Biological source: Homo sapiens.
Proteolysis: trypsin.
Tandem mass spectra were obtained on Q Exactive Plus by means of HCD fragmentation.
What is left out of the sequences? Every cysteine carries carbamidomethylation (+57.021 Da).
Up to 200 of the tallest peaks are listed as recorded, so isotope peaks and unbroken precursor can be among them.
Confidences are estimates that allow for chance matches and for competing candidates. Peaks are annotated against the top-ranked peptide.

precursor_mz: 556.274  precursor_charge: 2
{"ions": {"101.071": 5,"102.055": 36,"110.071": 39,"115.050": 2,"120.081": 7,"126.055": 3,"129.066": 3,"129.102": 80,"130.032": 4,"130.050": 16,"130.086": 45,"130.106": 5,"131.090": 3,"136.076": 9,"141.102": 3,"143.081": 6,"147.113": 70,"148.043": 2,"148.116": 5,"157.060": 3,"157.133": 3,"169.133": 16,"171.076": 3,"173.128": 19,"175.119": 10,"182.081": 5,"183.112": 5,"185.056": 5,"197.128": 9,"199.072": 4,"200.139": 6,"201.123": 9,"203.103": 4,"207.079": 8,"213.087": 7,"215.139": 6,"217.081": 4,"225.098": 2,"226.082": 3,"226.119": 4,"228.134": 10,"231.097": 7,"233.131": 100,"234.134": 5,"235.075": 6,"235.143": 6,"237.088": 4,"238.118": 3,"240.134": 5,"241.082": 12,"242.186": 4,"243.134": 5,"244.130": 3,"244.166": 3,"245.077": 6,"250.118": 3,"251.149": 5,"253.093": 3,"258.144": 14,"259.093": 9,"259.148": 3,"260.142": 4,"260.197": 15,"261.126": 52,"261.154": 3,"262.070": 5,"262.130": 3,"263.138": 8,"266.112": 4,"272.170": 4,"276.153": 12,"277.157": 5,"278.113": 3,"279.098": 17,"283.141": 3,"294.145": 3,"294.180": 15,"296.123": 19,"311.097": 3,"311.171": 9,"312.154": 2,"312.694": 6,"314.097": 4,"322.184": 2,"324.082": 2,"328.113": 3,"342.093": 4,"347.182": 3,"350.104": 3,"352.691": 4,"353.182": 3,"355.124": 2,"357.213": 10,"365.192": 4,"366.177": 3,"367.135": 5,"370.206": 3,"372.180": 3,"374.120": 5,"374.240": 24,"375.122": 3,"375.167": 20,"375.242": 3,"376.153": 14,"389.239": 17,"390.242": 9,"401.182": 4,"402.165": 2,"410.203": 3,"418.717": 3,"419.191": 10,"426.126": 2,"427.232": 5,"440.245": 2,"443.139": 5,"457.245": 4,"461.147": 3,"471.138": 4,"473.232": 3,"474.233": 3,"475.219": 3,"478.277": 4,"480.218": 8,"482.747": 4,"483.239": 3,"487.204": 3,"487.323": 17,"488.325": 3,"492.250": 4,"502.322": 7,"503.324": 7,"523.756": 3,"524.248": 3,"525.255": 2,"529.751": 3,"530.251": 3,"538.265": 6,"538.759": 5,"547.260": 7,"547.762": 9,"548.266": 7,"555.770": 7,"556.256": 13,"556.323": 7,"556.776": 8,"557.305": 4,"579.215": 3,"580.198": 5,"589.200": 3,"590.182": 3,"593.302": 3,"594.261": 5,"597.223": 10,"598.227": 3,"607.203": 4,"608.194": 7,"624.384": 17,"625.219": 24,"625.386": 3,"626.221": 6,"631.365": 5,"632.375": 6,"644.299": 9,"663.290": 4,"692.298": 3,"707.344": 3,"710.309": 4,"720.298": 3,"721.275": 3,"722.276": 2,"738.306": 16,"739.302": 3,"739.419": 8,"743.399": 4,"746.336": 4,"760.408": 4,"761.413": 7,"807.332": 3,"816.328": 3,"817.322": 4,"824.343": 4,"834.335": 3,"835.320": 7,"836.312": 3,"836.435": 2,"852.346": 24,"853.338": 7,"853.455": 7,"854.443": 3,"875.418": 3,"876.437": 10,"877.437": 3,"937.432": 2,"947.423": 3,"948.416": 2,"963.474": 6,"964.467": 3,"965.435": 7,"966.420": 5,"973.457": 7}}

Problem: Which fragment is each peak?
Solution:
102.055	a1+
110.071	Imm-H
129.102	y1-H2O+
130.050	b1+
130.086	y1-NH3+
131.090	y1-NH3+ isotope
147.113	y1+
148.116	y1+ isotope
231.097	a2+
241.082	b2-H2O+
242.186	y2-H2O+
244.166	y4++
259.093	b2+
260.197	y2+
312.694	y5++
355.124	b3-H2O+
357.213	y3-NH3+
365.192	internal-HIN
366.177	internal-DHI
367.135	internal-NDH
370.206	y6++
374.240	y3+
375.242	y3+ isotope
418.717	y7-NH3++
427.232	y7++
471.138	b4-NH3+
478.277	internal-HINL
480.218	internal-NDHI
482.747	y8-H2O++
483.239	y8-NH3++
487.323	y4+
488.325	y4+ isotope
547.260	parent-H2O++
547.762	parent-NH3++
548.266	parent-NH3++ isotope
597.223	a5+
598.227	a5+ isotope
607.203	b5-H2O+
608.194	b5-NH3+
624.384	y5+
625.219	b5+
625.386	y5+ isotope
626.221	b5+ isotope
710.309	a6+
720.298	b6-H2O+
721.275	b6-NH3+
722.276	b6-NH3+ isotope
738.306	b6+
739.419	y6+
834.335	b7-H2O+
835.320	b7-NH3+
836.435	y7-NH3+
852.346	b7+
853.455	y7+
937.432	a8+
947.423	b8-H2O+
965.435	b8+

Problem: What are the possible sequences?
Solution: [Formyl]-TENDHINLK
Est. probability: 0.90
Alternative assignments: none found

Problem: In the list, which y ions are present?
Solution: y1, y2, y3, y4, y5, y6 and y7.